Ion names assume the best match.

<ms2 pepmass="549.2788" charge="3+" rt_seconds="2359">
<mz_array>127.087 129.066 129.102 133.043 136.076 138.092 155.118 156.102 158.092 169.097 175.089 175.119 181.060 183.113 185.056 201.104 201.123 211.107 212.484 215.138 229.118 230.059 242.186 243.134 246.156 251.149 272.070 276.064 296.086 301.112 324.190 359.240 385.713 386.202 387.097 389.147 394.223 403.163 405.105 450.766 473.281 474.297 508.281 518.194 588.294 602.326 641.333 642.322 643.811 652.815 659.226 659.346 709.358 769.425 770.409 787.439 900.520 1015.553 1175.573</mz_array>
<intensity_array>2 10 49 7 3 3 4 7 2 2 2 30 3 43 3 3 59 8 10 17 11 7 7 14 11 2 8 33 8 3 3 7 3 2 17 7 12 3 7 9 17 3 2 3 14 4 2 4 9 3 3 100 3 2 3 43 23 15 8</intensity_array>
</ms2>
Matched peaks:
y1 +R 175.119
y2 +A 246.156
y3 +I 359.240
y4 +N 473.281
y5 +E 602.326
y6 +G 659.346
y7 +K 787.439
y7 2+ 394.223
y8 +L 900.520
y8 2+ 450.766
y9 +D 1015.553
y9 2+ 508.281
y10 +C(+57.02) 1175.573
y10 2+ 588.294
y11 2+ +E 652.815
y12 2+ +L 709.358
b2 +EV 229.118
y1-NH3 158.092
y6-H2O 641.333
y6-NH3 642.322
y7-H2O 769.425
y7-NH3 770.409
y7-NH3 2+ 385.713
y11-H2O 2+ 643.811
b2-H2O 211.107
b3-H2O 324.190
a2 201.123
internal-LE-CO 215.138
internal-LK 242.186
internal-LE 243.134
internal-C(+57.02)D 276.064
internal-GEN 301.112
internal-EC(+57.02)D-H2O 387.097
internal-C(+57.02)DL 389.147
internal-LEC(+57.02) 403.163
internal-EC(+57.02)D 405.105
internal-LEC(+57.02)D 518.194
imm. C(cam) 133.043
Top candidate: EVLEC(+57.02)DLKGENIAR 0.99
Modified residues: carbamidomethylation on C5; Monoisotopic mass: 1644.8141 Da; Error: +0.3 ppm; Share of listed intensity explained: 75%; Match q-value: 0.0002; Precursor neutral mass: 1644.815 Da

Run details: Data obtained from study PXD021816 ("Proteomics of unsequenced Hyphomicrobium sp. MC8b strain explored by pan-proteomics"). The analysed material came from Hyphomicrobium sp. MC8b. Sample conditions: strain: MC8b; material: cells; medium: mineral minimal medium; time: exponential phase; genome: PRJEB40967. Cleavage enzyme: trypsin. For these measurements the instrument was Q Exactive HF.